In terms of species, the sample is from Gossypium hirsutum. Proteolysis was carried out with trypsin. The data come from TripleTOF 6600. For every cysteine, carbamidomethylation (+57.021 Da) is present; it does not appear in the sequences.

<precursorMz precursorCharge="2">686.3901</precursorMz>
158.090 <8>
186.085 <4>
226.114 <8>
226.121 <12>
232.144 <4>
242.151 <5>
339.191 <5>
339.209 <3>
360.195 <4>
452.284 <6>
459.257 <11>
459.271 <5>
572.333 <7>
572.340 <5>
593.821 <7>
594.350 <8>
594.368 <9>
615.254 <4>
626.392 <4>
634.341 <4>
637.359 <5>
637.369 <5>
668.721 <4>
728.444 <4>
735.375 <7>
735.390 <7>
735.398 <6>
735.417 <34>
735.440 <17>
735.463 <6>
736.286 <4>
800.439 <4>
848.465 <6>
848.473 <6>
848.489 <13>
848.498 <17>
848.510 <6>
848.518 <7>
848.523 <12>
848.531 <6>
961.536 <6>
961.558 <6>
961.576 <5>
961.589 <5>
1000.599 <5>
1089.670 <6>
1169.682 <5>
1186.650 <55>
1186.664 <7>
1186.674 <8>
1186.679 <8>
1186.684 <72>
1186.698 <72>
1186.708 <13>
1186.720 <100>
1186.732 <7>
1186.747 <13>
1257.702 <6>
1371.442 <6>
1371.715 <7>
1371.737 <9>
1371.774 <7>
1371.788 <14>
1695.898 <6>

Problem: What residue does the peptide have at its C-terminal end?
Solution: R, that is, arginine.

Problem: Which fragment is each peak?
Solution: y2 232.14, y3 360.20, y4 459.27, y5 572.34, y6 735.42, y7 848.50, y8 961.59, y10 1186.70, b2 186.09, b6 637.37, b7 800.44, y10-NH3 1169.68, a2 158.09, precursor 1371.77

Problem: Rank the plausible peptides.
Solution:
1. NAPQLLYIVQGR (prob. 0.99)

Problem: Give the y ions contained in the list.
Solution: y2, y3, y4, y5, y6, y7, y8 and y10.

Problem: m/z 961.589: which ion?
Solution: Peak at m/z 961.589, assigned y8: the last 8 residues (LLYIVQGR), charge 1+.

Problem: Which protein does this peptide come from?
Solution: Legumin A (LEGA, P09802), residues 89 to 100; the same sequence is also encoded elsewhere (other genes: 1).